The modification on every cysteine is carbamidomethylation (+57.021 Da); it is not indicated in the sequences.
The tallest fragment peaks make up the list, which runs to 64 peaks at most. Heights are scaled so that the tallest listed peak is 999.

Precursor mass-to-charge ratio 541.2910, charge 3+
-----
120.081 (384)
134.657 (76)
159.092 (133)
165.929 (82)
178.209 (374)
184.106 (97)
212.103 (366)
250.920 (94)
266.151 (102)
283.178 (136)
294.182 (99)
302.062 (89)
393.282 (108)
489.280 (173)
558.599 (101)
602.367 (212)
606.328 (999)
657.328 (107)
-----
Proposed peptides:
1. NNVSELLFVPYAQK (60%)
Fragment ions: 606.328 y5, 657.328 b6, 120.081 immonium F

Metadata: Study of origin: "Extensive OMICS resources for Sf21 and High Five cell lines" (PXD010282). The study's record names Spodoptera frugiperda and Trichoplusia ni. Experimental condition: strain: High Five; material: cells; extract: tryptic peptides, high pH reversed-phase prefractionated; method: MaxQuant Andromeda peak list, HCD FTMS. Proteins were subjected to digestion with trypsin. Where isotope peaks gave a fragment's charge, it was converted to its singly charged m/z.